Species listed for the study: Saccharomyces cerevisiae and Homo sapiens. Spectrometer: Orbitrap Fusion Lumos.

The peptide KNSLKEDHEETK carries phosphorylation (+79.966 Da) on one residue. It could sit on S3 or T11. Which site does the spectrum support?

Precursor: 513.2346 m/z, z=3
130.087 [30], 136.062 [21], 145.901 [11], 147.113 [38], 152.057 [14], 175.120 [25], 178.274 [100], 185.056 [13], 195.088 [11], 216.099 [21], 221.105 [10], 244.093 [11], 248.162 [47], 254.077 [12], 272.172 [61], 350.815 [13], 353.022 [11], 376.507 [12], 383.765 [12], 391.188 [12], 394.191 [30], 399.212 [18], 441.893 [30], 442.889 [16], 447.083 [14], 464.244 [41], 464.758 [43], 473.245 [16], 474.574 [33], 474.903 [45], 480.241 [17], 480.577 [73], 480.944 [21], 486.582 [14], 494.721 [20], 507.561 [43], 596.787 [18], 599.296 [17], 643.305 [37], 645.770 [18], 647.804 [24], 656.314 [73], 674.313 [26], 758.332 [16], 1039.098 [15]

Judged by y2 at 248.162, y5 at 643.305 and b10++ at 645.770, the fit is to S3 and not to T11. Modification site S3, peptide KNS[Phospho]LKEDHEETK.

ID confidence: 99%
Fragment matches:
m/z 130.087: y1-NH3
m/z 147.113: y1
m/z 248.162: y2
m/z 399.212: b7-H3PO4++
m/z 480.577: precursor-H3PO4+++
m/z 507.561: precursor-NH3+++
m/z 596.787: b10-H3PO4++
m/z 599.296: y10-H3PO4++
m/z 643.305: y5
m/z 645.770: b10++
m/z 656.314: y11-H3PO4++
m/z 758.332: y6